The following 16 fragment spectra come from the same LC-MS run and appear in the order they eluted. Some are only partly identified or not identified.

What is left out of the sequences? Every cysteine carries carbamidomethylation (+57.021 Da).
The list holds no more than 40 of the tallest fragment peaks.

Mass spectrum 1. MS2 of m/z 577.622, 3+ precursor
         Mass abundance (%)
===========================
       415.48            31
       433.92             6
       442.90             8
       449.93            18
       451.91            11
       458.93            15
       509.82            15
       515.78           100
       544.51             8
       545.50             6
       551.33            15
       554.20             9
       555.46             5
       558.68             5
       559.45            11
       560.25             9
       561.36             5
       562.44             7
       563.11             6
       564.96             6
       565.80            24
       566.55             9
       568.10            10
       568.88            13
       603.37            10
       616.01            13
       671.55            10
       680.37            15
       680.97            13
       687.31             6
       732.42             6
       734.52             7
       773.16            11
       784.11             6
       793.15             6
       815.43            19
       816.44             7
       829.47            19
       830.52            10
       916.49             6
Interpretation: ADGKEGEKSPENAATVK
Confidence: high
Molecular formula: C71H119N21O29
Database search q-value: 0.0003
Matched peaks: y8++ at 415.48, b9-H2O++ at 442.90, y9-H2O++ at 449.93, b9++ at 451.91, y9++ at 458.93, y15+++ at 515.78, y16+++ at 554.20, b11++ at 564.96, y6 at 603.37, y12++ at 616.01, y13++ at 680.37, b7 at 687.31, y7 at 732.42, b15-H2O++ at 734.52, y15++ at 773.16, b16++ at 793.15, b8 at 815.43, b8 iso1 at 816.44, y8 at 829.47, y9 at 916.49

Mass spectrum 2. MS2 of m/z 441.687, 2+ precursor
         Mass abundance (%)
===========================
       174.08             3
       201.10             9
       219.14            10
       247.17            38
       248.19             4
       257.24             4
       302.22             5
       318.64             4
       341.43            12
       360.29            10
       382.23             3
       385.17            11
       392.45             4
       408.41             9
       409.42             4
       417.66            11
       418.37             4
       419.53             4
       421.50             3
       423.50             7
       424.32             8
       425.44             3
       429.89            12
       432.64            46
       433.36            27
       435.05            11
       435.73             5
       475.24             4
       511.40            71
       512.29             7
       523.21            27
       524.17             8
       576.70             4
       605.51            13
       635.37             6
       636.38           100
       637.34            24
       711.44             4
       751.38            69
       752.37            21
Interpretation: MDLDCTK
Confidence: high
Molecular formula: C34H59N9O14S2
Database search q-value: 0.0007
Matched peaks: a2 at 219.14, b2 at 247.17, b3 at 360.29, y3 at 408.41, parent-H2O++ at 432.64, b4 at 475.24, y4 at 523.21, y4 iso1 at 524.17, b5 at 635.37, y5 at 636.38, y5 iso1 at 637.34, y6 at 751.38, y6 iso1 at 752.37

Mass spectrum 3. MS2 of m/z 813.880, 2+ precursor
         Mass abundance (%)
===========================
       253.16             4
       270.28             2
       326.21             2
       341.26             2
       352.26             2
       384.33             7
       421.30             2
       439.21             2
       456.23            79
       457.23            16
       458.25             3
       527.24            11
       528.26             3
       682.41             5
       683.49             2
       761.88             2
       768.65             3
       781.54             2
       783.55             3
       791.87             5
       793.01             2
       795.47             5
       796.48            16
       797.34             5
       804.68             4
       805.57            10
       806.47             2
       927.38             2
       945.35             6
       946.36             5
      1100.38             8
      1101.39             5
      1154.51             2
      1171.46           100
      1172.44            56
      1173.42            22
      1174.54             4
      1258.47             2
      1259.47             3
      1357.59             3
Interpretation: LRADPEECETGPPR
Confidence: fairly high
Molecular formula: C66H107N21O25S
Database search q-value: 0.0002
Matched peaks: b2-NH3 at 253.16, b2 at 270.28, b3 at 341.26, b4-NH3 at 439.21, b4 at 456.23, b4 iso1 at 457.23, y5 at 527.24, y5 iso1 at 528.26, b6 at 682.41, b6 iso1 at 683.49, parent-NH3++ at 805.57, y8-H2O at 927.38, y8 at 945.35, b9 at 1100.38, b9 iso1 at 1101.39, y10 at 1171.46, y10 iso1 at 1172.44, b11 at 1258.47, y12 at 1357.59

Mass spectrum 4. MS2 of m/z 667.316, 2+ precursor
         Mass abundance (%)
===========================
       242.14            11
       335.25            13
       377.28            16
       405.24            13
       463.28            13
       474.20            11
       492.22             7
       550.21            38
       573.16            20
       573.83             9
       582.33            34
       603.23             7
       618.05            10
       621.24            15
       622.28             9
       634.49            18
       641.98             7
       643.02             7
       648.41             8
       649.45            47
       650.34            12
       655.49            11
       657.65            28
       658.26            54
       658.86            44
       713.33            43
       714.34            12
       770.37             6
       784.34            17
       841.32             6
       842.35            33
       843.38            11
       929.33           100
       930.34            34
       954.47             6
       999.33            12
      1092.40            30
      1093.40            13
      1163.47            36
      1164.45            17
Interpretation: VAAYSEYSQSTK
Confidence: high
Molecular formula: C58H88N14O22
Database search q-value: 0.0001
Matched peaks: b3 at 242.14, y3 at 335.25, a4 at 377.28, b4 at 405.24, y4 at 463.28, b5-H2O at 474.20, b5 at 492.22, y5 at 550.21, y10++ at 582.33, b6-H2O at 603.23, y11++ at 618.05, b6 at 621.24, parent-H2O++ at 658.26, y6 at 713.33, y6 iso1 at 714.34, b7 at 784.34, y7 at 842.35, y7 iso1 at 843.38, y8 at 929.33, y8 iso1 at 930.34, b9 at 999.33, y9 at 1092.40, y9 iso1 at 1093.40, y10 at 1163.47, y10 iso1 at 1164.45

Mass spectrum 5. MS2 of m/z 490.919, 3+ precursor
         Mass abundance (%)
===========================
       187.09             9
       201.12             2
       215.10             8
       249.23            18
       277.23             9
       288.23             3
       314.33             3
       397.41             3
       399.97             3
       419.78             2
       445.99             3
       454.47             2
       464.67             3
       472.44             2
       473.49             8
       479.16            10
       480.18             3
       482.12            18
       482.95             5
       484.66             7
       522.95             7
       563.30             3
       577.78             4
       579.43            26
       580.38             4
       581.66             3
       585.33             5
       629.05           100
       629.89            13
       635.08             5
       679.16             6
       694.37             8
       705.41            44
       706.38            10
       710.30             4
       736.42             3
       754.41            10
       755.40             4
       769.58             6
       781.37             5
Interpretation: DVVLSTGTDEHGLK
Confidence: high
Molecular formula: C62H103N17O24
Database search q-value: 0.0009
Matched peaks: a2 at 187.09, b2 at 215.10, y4 at 454.47, y9++ at 479.16, y10++ at 522.95, b11++ at 577.78, y11++ at 579.43, y12++ at 629.05

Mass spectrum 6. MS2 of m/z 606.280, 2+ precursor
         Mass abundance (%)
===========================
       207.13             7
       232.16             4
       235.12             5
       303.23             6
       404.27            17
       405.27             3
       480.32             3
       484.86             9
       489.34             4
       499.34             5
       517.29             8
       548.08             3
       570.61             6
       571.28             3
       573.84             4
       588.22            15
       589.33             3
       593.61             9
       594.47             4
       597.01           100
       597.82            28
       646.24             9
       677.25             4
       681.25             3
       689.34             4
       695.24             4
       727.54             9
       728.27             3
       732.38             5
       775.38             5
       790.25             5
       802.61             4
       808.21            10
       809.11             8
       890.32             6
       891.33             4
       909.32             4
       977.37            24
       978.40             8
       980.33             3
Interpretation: SFSDEEITAGR
Confidence: high
Molecular formula: C50H78N14O21
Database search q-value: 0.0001
Matched peaks: a2 at 207.13, y2 at 232.16, b2 at 235.12, y3 at 303.23, y4 at 404.27, y4 iso1 at 405.27, y9++ at 489.34, y5-H2O at 499.34, y5 at 517.29, b5-H2O at 548.08, parent-H2O++ at 597.01, y6 at 646.24, b6-H2O at 677.25, b6 at 695.24, y7 at 775.38, b7-H2O at 790.25, b7 at 808.21, y8 at 890.32, b8 at 909.32, y9 at 977.37, y9 iso1 at 978.40, b9 at 980.33

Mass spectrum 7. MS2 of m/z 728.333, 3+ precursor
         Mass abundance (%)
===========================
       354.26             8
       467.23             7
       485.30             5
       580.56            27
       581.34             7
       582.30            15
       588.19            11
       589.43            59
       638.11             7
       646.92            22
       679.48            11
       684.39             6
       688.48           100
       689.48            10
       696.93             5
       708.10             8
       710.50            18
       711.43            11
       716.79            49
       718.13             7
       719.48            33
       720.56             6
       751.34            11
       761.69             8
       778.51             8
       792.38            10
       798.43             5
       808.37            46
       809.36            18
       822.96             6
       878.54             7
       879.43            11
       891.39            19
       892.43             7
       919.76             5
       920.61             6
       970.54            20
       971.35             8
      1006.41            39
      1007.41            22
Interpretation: [+42.0106]-ASGNKYEVDPSNAGYDQTPK
Confidence: fairly high
Molecular formula: C93H139N25O36
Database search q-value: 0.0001
Matched peaks: y5 at 588.19, y11++ at 589.43, y12++ at 646.92, b13-H2O++ at 679.48, b13++ at 688.48, b14++ at 716.79, y6 at 751.34, b7 at 792.38, b15++ at 798.43, y7 at 808.37, y7 iso1 at 809.36, y8 at 879.43, b8 at 891.39, b8 iso1 at 892.43, b17++ at 919.76, b18++ at 970.54, b9 at 1006.41, b9 iso1 at 1007.41

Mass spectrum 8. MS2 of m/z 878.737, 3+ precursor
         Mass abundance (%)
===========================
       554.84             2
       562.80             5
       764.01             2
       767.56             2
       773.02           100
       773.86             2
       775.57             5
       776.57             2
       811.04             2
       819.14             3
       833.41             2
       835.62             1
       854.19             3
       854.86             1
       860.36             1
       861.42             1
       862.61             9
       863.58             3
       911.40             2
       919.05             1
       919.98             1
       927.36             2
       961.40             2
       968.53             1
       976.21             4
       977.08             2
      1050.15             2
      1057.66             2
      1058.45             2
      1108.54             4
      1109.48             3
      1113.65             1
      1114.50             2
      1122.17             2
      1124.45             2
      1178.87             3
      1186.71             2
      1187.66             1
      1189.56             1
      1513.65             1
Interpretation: MMEEYNISSPQTVPATGPHGM[+15.9949]VNK
Confidence: fairly high
Molecular formula: C111H176N30O38S3
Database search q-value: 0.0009
Matched peaks: y11++ at 562.80, y15++ at 775.57, y16++ at 819.14, y17++ at 862.61, b7 at 911.40, y19++ at 976.21, y20++ at 1057.66, y22++ at 1186.71

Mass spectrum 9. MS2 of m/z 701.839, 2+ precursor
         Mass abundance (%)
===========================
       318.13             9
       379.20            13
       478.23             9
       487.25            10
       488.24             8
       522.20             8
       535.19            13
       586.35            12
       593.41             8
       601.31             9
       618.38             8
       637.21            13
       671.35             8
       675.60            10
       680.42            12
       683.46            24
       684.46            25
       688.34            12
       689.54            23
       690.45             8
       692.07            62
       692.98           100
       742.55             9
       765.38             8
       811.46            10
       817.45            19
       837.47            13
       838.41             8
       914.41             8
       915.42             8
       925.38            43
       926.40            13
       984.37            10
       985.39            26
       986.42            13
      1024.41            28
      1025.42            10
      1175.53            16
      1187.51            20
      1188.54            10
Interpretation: NTYVNLYQEMK
Confidence: high
Molecular formula: C62H95N15O20S
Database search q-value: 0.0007
Matched peaks: b3 at 379.20, b4 at 478.23, y4 at 535.19, b6-NH3 at 688.34, parent-H2O++ at 692.98, y6 at 811.46, y7 at 925.38, y7 iso1 at 926.40, y8 at 1024.41, y8 iso1 at 1025.42, y9 at 1187.51, y9 iso1 at 1188.54

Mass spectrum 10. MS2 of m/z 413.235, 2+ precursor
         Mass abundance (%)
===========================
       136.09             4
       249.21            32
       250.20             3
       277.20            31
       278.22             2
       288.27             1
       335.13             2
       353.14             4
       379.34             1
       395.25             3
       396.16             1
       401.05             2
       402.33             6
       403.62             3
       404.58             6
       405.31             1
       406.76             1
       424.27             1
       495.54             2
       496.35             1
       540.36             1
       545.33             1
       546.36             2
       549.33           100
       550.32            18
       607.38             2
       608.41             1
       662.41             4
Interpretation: LYFVGAR
Confidence: medium
Matched peaks: Y immonium at 136.09, a2 at 249.21, b2 at 277.20, y4 at 402.33, y5 at 549.33, y5 iso1 at 550.32

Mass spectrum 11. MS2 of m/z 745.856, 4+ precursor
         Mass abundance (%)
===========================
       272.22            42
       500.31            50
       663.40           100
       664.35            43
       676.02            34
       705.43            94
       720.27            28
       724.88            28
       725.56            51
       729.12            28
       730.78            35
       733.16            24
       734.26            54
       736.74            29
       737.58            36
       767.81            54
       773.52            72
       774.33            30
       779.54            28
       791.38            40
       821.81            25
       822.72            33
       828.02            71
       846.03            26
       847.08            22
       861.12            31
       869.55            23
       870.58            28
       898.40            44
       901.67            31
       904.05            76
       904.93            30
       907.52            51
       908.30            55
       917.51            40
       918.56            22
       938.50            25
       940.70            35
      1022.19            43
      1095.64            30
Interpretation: YPNASISWVQEEHKNMGAFQYVEPR
Confidence: high
Molecular formula: C134H194N36O40S
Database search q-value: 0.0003
Matched peaks: y2 at 272.22, y4 at 500.31, y5 at 663.40, y5 iso1 at 664.35, y12++ at 720.27, b19+++ at 730.78, b7 at 733.16, y6 at 791.38, b21+++ at 828.02, y21+++ at 846.03, b22+++ at 861.12, y22+++ at 869.55, b23+++ at 904.05, y23+++ at 907.52, y7 at 938.50, b18++ at 1022.19, b19++ at 1095.64

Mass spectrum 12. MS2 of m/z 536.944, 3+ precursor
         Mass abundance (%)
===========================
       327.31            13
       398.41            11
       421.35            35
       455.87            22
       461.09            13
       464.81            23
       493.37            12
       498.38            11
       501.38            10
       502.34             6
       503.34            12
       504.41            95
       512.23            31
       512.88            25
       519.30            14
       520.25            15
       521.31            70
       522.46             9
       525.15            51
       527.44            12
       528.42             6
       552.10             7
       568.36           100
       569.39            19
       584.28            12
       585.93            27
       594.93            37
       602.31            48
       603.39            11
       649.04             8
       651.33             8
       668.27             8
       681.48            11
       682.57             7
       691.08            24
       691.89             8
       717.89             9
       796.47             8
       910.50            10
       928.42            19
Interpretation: HSYLTPNDLFFVR
Confidence: high
Molecular formula: C76H109N19O20
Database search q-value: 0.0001
Matched peaks: y3 at 421.35, y7++ or b8-H2O++ at 455.87, b8++ at 464.81, b4 at 501.38, y8++ at 504.41, b9-H2O++ at 512.23, b9++ at 521.31, y4 at 568.36, y4 iso1 at 569.39, b5-H2O at 584.28, b10-H2O++ at 585.93, b10++ at 594.93, b5 at 602.31, b5 iso1 at 603.39, b11++ at 668.27, y5 at 681.48, b12++ at 717.89, y6 at 796.47, y7 at 910.50, b8 at 928.42

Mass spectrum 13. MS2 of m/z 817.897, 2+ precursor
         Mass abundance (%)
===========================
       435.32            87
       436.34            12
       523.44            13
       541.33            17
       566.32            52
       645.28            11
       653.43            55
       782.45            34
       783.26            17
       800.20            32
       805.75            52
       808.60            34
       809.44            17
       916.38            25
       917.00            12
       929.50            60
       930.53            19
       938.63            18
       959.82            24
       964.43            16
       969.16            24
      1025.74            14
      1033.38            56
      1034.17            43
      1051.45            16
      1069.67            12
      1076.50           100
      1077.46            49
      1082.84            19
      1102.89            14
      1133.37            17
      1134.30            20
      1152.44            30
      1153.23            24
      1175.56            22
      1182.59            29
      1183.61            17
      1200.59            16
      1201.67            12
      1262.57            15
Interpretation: ISATSVFFESMPYR
Confidence: high
Molecular formula: C75H111N17O22S
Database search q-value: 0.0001
Matched peaks: y3 at 435.32, y3 iso1 at 436.34, b6-H2O at 541.33, y4 at 566.32, y5 at 653.43, y6 at 782.45, y6 iso1 at 783.26, parent-H2O++ at 808.60, y7 at 929.50, y7 iso1 at 930.53, b10 at 1069.67, y8 at 1076.50, y8 iso1 at 1077.46, y9 at 1175.56, b11-H2O at 1182.59, b11-H2O iso1 at 1183.61, b11 at 1200.59, b11 iso1 at 1201.67, y10 at 1262.57

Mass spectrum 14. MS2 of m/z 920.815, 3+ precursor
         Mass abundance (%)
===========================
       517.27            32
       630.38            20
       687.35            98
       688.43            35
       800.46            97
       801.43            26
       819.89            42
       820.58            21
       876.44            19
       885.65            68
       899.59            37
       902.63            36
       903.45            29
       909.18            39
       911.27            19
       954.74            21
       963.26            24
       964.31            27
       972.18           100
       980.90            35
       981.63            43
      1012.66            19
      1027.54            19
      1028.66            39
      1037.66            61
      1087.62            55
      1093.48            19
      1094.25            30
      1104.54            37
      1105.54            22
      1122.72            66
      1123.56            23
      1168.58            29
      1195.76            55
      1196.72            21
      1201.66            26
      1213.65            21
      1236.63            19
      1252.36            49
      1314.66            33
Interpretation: EQLGFYDRLPNLTGEQVLGLNLDR
Confidence: high
Molecular formula: C122H194N34O39
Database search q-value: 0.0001
Matched peaks: y4 at 517.27, y5 at 630.38, y6 at 687.35, y6 iso1 at 688.43, y7 at 800.46, y7 iso1 at 801.43, y15++ at 819.89, y16++ at 876.44, y8 at 899.59, y17++ at 954.74, b17-H2O++ at 972.18, b17++ at 980.90, y9 at 1027.54, b18-H2O++ at 1028.66, b18++ at 1037.66, y19++ at 1093.48, b9-H2O at 1104.54, b20++ at 1122.72, y21++ at 1195.76, b10-H2O at 1201.66, y11 at 1213.65, b22++ at 1236.63, y22++ at 1252.36, y12 at 1314.66

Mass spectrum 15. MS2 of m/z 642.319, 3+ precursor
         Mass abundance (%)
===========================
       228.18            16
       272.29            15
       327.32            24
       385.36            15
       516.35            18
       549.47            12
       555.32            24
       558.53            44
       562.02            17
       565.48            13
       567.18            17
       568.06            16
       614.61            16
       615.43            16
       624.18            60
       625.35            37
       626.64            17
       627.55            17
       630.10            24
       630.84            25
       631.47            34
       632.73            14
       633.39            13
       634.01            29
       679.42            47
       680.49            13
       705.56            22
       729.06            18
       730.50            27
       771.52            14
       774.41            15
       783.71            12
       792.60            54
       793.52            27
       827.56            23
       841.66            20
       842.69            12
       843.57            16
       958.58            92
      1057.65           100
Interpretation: ENPSEYVNTVLYMLPR
Confidence: fairly high
Molecular formula: C86H133N21O27S
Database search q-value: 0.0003
Matched peaks: y2 at 272.29, y3 at 385.36, y4 at 516.35, b10-H2O++ at 558.53, b10++ at 567.18, b11++ at 624.18, y5 at 679.42, y5 iso1 at 680.49, b12++ at 705.56, y6-H2O at 774.41, y6 at 792.60, y6 iso1 at 793.52, b14++ at 827.56, y14++ at 841.66

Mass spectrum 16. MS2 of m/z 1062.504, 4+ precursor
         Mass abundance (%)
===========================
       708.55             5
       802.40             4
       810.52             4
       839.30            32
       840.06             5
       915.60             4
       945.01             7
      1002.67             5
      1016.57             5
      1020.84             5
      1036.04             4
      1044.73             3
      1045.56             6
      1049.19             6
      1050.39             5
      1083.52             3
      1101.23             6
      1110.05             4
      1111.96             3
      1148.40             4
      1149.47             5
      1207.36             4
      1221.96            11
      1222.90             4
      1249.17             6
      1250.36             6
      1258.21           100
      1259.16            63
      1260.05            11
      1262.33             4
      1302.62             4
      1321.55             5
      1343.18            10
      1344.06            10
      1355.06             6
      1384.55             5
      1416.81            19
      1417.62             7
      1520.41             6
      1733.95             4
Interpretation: AITGELGCLSVSNIFGIPTVQNAFDEEGNPKNDHMESGAK
Confidence: fairly high
Molecular formula: C181H284N50O64S2
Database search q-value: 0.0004
Matched peaks: b8 at 802.40, y23+++ at 839.30, y19++ at 1045.56, b11-H2O at 1083.52, y34+++ at 1221.96, y23++ at 1258.21, b13 at 1302.62, y25++ at 1343.18, y38+++ at 1355.06, y13 at 1384.55, y26++ at 1416.81

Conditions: Sampled organism(s): Magallana gigas. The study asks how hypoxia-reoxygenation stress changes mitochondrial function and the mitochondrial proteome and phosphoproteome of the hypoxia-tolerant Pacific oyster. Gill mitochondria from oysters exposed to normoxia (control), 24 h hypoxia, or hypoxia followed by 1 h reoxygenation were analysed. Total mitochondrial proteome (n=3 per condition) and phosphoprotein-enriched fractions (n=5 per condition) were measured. Enzyme: trypsin. The fragments were produced by CID. Fragment tolerance: 0.5 m/z.